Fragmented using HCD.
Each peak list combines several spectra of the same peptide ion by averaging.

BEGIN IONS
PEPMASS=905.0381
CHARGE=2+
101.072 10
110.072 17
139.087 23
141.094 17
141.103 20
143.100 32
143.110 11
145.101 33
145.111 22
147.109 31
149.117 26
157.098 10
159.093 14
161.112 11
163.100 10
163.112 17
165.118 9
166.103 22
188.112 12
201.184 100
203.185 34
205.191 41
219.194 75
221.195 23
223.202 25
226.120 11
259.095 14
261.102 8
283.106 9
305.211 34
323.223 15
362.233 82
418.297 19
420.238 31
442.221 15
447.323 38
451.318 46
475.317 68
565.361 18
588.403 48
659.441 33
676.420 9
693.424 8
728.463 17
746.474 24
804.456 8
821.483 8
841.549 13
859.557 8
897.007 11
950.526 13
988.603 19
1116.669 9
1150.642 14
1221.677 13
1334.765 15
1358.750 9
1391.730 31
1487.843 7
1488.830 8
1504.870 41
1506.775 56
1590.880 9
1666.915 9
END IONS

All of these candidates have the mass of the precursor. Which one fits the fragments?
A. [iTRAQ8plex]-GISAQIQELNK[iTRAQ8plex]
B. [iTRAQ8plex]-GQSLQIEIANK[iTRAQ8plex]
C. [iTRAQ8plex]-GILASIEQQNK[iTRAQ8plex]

Answer: C, [iTRAQ8plex]-GILASIEQQNK[iTRAQ8plex].

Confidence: 99%
What each peak is:
362.23 → b1
475.32 → b2
588.40 → b3
451.32 → y1
447.32 → a2
305.21 → cleaved tag
659.44 → b4
746.47 → b5
988.60 → b7
565.36 → y2
728.46 → b5-18
1334.77 → y9
1150.64 → y7
841.55 → b6-18
950.53 → y5
1221.68 → y8
101.07 → imm Q
1116.67 → b8
1358.75 → b10
859.56 → b6
821.48 → y4
804.46 → y4-17
693.42 → y3